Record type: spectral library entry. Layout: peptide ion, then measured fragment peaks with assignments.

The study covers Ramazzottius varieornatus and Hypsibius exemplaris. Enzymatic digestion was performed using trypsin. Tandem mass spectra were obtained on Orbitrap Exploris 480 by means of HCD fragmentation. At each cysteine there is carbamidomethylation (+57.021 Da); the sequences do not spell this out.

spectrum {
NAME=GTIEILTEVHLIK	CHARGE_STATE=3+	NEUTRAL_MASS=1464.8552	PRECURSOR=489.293
159.0767(18%) b(2)
161.1174(5%)
172.2204(4%)
175.0969(10%)
177.1121(99%)
177.1303(7%)
180.9941(5%)
187.1440(16%) y(3)^2+
197.1282(10%)
199.1811(17%)
203.1039(4%)
213.8613(4%)
215.1389(59%)
221.1387(19%)
223.1550(5%)
225.1234(6%)
243.1346(47%)
253.1669(6%)
254.1502(19%) b(3)-H2O
260.1985(8%) y(2)
265.1650(6%)
309.1922(7%)
341.2161(7%)
356.2226(5%)
364.2359(5%) int HLI
383.1905(5%) b(4)-H2O
385.2471(6%)
401.2026(5%) b(4)
417.8419(5%)
420.2538(9%) y(7)^2+
429.2697(10%)
467.2313(12%)
473.2959(100%)
476.7946(9%) y(8)^2+
477.2980(10%) y(8)^2+ M+1
479.2599(6%) int EVHL
504.6068(5%)
510.3429(16%) y(4)
580.3107(10%)
588.8570(8%) y(10)-H2O^2+
609.4077(11%) y(5)
675.3897(5%)
693.3953(20%)
738.4501(20%) y(6)
806.4726(9%)
839.4997(49%) y(7)
952.5896(36%) y(8)
953.5789(25%)
1065.6758(6%) y(9)
}
Probability: 0.99

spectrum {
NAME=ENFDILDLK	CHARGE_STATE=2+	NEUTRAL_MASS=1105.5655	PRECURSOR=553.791
120.0811(100%) imm(F)
129.1017(36%) y(1)-H2O
199.0718(33%)
203.6164(34%)
226.0841(38%) b(2)-H2O
229.1190(42%) int DI
244.0936(43%) b(2)
260.1979(74%) y(2)
263.1035(38%) int FD
265.8405(34%)
373.1493(36%) b(3)-H2O
375.2297(52%) y(3)
488.1720(35%) b(4)-H2O
488.3152(64%) y(4)
601.3909(62%) y(5)
716.4163(61%) y(6)
863.4927(47%) y(7)
}
Probability: 0.99

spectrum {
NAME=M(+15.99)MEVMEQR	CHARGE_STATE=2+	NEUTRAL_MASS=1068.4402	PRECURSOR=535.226
129.1025(50%)
130.0867(19%)
136.0760(27%)
139.0866(28%)
147.1131(18%)
173.0921(30%)
175.1183(17%) y(1)
201.0859(19%)
203.0855(100%)
215.0840(17%) b(2)-CH4SO
242.1880(19%)
279.0834(29%) b(2)
286.1508(15%) y(2)-NH3
303.1778(32%) y(2)
408.1257(37%) b(3)
466.7035(26%)
472.7055(13%)
503.2237(18%)
563.2619(42%) y(4)
662.3317(62%) y(5)
687.4901(16%)
737.3770(22%)
791.3682(81%) y(6)
838.4319(20%)
868.4403(19%)
922.4216(38%) y(7)
923.3876(15%)
932.3994(31%)
}
Probability: 0.90
Other possibilities: MM(+15.99)EVMEQR (0.05)

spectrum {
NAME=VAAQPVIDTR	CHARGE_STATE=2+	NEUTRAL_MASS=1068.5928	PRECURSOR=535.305
143.1182(24%) a(2)
151.0591(8%)
171.1134(39%) b(2)
197.1288(11%) int PV
200.1032(18%) int AQ
242.1496(13%) b(3)
259.1765(15%)
276.1672(33%) y(2)
350.7064(15%) y(6)^2+
380.8333(10%)
405.7249(9%) y(7)-H2O^2+
504.2794(9%) y(4)
568.4662(8%)
700.3992(100%) y(6)
899.4861(13%)
900.5100(13%)
}
Probability: 0.99